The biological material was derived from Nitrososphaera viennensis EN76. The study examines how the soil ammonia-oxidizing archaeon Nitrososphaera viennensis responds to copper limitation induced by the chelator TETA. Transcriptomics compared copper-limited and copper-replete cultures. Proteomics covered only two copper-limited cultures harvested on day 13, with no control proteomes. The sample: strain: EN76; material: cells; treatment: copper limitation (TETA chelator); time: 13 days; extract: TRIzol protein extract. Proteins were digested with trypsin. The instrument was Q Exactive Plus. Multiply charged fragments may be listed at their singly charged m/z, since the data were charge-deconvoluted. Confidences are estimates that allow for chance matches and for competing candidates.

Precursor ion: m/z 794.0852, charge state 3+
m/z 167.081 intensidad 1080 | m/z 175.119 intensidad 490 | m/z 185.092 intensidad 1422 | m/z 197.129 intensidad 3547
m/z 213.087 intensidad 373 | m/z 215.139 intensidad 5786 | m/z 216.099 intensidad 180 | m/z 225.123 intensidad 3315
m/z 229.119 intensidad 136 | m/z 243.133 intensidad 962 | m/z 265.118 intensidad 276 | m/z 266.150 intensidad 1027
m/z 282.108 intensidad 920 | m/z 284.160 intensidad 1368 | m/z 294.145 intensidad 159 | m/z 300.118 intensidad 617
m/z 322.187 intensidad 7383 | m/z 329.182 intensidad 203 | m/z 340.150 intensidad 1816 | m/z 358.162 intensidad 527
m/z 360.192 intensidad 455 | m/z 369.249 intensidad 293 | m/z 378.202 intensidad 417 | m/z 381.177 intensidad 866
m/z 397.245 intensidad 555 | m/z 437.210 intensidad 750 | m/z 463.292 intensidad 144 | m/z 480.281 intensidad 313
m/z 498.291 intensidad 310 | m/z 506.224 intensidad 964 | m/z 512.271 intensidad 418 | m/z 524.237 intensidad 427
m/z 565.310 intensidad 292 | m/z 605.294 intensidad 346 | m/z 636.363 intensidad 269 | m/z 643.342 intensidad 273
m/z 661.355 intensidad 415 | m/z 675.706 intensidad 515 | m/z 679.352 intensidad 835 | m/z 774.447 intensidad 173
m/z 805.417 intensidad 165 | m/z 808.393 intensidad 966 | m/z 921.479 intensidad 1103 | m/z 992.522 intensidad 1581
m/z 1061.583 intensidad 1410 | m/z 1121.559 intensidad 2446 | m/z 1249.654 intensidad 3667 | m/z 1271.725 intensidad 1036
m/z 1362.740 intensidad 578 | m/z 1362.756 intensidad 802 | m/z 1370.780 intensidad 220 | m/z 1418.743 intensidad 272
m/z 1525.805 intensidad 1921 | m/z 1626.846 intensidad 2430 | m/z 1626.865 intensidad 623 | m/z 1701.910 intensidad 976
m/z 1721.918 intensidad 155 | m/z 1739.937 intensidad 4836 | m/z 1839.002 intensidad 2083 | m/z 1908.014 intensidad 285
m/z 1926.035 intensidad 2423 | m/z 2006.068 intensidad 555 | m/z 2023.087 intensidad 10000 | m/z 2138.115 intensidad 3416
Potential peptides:
#1 ELDPSVLTYIKEALENKDFR (0.99)
Formula: C107H170N26O35 | Share of listed intensity explained: 85% | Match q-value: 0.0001 | Order not shown by the fragments: E1-L2
Peak labels:
m/z 167.081 intensidad 1080 int PS-H2O | m/z 175.119 intensidad 490 y1+ | m/z 185.092 intensidad 1422 int PS | m/z 197.129 intensidad 3547 none
m/z 213.087 intensidad 373 int DP | m/z 215.139 intensidad 5786 a2+ | m/z 216.099 intensidad 180 none | m/z 225.123 intensidad 3315 b2-H2O+
m/z 229.119 intensidad 136 int LD | m/z 243.133 intensidad 962 b2+ | m/z 265.118 intensidad 276 int TY | m/z 266.150 intensidad 1027 int PSV-H2O
m/z 282.108 intensidad 920 int DPS-H2O | m/z 284.160 intensidad 1368 int PSV | m/z 294.145 intensidad 159 none | m/z 300.118 intensidad 617 int DPS
m/z 322.187 intensidad 7383 y2+ | m/z 329.182 intensidad 203 int KEA | m/z 340.150 intensidad 1816 b3-H2O+ | m/z 358.162 intensidad 527 b3+
m/z 360.192 intensidad 455 int LTY-H2O | m/z 369.249 intensidad 293 none | m/z 378.202 intensidad 417 int LTY | m/z 381.177 intensidad 866 none
m/z 397.245 intensidad 555 int PSVL | m/z 437.210 intensidad 750 y3+ | m/z 463.292 intensidad 144 none | m/z 480.281 intensidad 313 none
m/z 498.291 intensidad 310 int PSVLT | m/z 506.224 intensidad 964 none | m/z 512.271 intensidad 418 none | m/z 524.237 intensidad 427 b5-H2O+
m/z 565.310 intensidad 292 y4+ | m/z 605.294 intensidad 346 none | m/z 636.363 intensidad 269 none | m/z 643.342 intensidad 273 none
m/z 661.355 intensidad 415 int PSVLTY | m/z 675.706 intensidad 515 none | m/z 679.352 intensidad 835 y5+ | m/z 774.447 intensidad 173 none
m/z 805.417 intensidad 165 y13-NH3++ | m/z 808.393 intensidad 966 y6+ | m/z 921.479 intensidad 1103 y7+ | m/z 992.522 intensidad 1581 y8+
m/z 1061.583 intensidad 1410 none | m/z 1121.559 intensidad 2446 y9+ | m/z 1249.654 intensidad 3667 y10+ | m/z 1271.725 intensidad 1036 none
m/z 1362.740 intensidad 578 y11+ | m/z 1362.756 intensidad 802 none | m/z 1370.780 intensidad 220 none | m/z 1418.743 intensidad 272 none
m/z 1525.805 intensidad 1921 y12+ | m/z 1626.846 intensidad 2430 y13+ | m/z 1626.865 intensidad 623 none | m/z 1701.910 intensidad 976 b15+
m/z 1721.918 intensidad 155 y14-H2O+ | m/z 1739.937 intensidad 4836 y14+ | m/z 1839.002 intensidad 2083 y15+ | m/z 1908.014 intensidad 285 y16-H2O+
m/z 1926.035 intensidad 2423 y16+ | m/z 2006.068 intensidad 555 y17-NH3+ | m/z 2023.087 intensidad 10000 y17+ | m/z 2138.115 intensidad 3416 y18+